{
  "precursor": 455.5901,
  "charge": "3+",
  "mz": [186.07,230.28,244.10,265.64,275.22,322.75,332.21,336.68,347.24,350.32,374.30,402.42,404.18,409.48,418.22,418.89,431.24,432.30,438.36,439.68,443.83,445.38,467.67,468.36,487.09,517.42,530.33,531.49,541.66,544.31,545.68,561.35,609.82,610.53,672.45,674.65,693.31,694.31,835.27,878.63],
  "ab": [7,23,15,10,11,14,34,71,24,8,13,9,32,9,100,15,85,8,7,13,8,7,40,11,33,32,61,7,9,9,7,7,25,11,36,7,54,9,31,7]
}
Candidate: HHVIGQYVVGQK - secure, 99%
Formula: C62H97N19O16 | Theoretical neutral mass: 1363.7361 Da | Precursor mass error: +9.1 ppm | Matched intensity: 80% | Cleavages seen: 8 of 11 | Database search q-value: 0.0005
Fragment ions:
  332.21 y3
  431.24 y4
  530.33 y5
  265.64 y5++
  693.31 y6
  347.24 y6++
  878.63 y8
  439.68 y8++
  374.30 b3
  487.09 b4
  244.10 b4++
  544.31 b5
  672.45 b6
  336.68 b6++
  835.27 b7
  418.22 b7++
  467.67 b8++
  517.42 b9++
  609.82 b11++
  409.48 b7-H2O++
  275.22 y2 or b2
  432.30 y4 iso1
  531.49 y5 iso1
  694.31 y6 iso1

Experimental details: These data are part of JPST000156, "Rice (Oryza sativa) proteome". Source organism: Oryza sativa. Recorded for this sample: material: undifferentiated cultured cells; extract: tryptic digest; fraction: IEF fraction 5. The digest was prepared with trypsin. Instrument for these spectra: LTQ Orbitrap. MS2 resolution: low (0.5 m/z tolerance).